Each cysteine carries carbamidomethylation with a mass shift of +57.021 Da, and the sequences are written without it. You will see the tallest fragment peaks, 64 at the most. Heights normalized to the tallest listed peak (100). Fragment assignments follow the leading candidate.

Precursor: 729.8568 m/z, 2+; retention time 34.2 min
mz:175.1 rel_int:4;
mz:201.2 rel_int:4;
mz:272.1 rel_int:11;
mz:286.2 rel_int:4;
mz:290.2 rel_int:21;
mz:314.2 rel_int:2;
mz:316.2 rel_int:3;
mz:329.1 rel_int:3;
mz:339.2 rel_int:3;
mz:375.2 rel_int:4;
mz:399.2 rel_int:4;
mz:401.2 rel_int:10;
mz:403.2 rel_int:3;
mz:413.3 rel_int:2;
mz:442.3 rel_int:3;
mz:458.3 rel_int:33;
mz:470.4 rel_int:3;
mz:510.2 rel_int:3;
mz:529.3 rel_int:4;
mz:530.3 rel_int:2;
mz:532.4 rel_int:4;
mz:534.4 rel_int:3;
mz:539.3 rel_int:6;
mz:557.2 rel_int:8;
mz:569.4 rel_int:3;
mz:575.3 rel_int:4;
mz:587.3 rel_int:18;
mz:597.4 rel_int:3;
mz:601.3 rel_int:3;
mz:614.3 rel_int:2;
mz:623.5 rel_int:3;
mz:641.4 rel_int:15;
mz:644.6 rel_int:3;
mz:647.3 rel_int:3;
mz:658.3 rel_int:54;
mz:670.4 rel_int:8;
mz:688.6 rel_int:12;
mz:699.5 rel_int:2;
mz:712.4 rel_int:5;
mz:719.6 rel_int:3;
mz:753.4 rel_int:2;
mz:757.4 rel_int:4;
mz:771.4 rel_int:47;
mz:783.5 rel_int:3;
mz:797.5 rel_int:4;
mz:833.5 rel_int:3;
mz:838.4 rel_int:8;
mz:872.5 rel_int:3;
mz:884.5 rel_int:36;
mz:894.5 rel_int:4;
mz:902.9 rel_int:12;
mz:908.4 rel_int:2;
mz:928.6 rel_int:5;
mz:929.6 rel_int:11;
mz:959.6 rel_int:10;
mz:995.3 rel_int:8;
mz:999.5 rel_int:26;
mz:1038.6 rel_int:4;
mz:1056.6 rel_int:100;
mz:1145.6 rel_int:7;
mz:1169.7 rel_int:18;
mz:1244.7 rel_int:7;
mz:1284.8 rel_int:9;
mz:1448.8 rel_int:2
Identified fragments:
m/z 1056.6: y10+
m/z 658.3: y6+
m/z 771.4: y7+
m/z 884.5: y8+
m/z 458.3: y4+
m/z 999.5: y9+
m/z 290.2: b3+
m/z 1169.7: y11+
m/z 587.3: y5+
m/z 641.4: y6-NH3+
m/z 688.6: b7+
m/z 272.1: b3-H2O+
m/z 401.2: y3+
m/z 1284.8: y12+
m/z 670.4: b7-H2O+
m/z 557.2: b6-H2O+
m/z 375.2: a4+
m/z 575.3: b6+
m/z 286.2: y2-H2O+
m/z 1038.6: y10-H2O+
m/z 442.3: b5-H2O+
m/z 569.4: y5-H2O+
m/z 403.2: b4+
m/z 872.5: b9+
m/z 783.5: b8-H2O+
m/z 753.4: y7-H2O+
Candidates, best first:
- SSDLGDLLAEGPER, probability 99%
Modifications: none | Elemental formula: C60H99N17O25 | Calculated mass: 1457.6998 Da | Intensity explained: 74% | Backbone bonds with an ion: 10 of 13 | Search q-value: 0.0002 | Residues the ladder does not order: P12-R14

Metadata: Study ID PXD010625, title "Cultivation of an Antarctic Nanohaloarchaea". enzyme=trypsin. The mass spectrometer was Orbitrap Fusion Lumos. MS2 resolution: low (0.5 m/z tolerance).